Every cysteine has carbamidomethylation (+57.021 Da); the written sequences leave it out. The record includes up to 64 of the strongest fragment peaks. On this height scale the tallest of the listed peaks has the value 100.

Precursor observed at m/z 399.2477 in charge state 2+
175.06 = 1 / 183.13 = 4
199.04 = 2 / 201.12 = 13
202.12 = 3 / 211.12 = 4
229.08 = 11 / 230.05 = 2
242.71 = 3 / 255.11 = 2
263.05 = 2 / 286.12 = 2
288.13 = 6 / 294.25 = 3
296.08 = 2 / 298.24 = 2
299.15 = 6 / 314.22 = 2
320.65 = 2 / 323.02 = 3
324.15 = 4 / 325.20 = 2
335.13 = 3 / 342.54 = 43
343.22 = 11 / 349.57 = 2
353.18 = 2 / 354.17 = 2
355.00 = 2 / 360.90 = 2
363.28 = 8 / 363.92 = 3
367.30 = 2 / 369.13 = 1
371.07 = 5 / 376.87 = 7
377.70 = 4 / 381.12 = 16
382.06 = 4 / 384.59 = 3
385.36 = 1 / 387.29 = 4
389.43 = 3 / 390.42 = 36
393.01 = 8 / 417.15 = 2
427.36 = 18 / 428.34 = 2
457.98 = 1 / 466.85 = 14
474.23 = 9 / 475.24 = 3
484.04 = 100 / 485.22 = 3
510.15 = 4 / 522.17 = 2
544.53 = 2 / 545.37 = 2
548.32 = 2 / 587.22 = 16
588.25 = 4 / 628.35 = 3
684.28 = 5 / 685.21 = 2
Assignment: LPIGEIR, almost certain
Calculated mass: 796.4807 Da | Precursor mass error: +0.2 ppm | Share of listed intensity explained: 36% | Source protein: Serine/threonine-protein kinase toxin HipA (hipA, P23874) | Protein positions: 182-188 | Measured neutral mass: 796.481 Da | Residues the ladder does not order: none
Ions assigned:
175.06 → y1
288.13 → y2
474.23 → y4
587.22 → y5
684.28 → y6
342.54 → y6++
211.12 → b2
324.15 → b3
381.12 → b4
510.15 → b5
183.13 → a2
390.42 → parent-H2O++
382.06 → b4 M+1
475.24 → y4 M+1
588.25 → y5 M+1
685.21 → y6 M+1

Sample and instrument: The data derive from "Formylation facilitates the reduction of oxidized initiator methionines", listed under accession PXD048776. The sample under study is from Escherichia coli. Recorded for this sample: method: C18 nanoLC, Orbitrap Fusion Lumos, positive mode, DDA CID. Peptides were generated by digestion with trypsin. Fragment ions were generated by CID. The fragment scans are low resolution (about ±0.5 m/z).